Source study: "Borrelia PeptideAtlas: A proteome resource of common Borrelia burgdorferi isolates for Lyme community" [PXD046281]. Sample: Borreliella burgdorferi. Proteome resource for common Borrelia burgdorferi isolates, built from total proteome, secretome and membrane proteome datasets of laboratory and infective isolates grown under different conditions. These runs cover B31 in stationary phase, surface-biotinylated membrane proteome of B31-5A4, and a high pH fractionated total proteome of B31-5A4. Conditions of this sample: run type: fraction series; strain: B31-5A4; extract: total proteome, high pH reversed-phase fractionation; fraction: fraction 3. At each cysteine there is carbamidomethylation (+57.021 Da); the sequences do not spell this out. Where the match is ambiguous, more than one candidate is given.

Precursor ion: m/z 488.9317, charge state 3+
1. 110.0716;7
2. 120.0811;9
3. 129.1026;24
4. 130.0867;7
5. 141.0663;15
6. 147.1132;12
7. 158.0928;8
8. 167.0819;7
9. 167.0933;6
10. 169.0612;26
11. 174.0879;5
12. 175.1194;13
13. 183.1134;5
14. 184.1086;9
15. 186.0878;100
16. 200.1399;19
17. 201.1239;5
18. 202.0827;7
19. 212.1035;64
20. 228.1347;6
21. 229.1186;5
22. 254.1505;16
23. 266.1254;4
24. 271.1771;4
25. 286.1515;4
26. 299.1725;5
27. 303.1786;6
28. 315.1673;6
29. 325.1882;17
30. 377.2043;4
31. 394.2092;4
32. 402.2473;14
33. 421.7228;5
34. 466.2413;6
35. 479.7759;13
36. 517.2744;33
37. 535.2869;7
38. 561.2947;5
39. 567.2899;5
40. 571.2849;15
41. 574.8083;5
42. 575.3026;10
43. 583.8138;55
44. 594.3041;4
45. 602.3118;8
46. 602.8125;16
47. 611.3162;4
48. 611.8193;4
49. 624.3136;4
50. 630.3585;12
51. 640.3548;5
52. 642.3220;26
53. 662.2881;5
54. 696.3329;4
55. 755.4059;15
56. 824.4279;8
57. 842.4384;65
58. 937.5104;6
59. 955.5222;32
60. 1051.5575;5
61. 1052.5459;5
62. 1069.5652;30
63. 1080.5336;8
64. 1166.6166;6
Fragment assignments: nothing assigned
Peptide call: not identified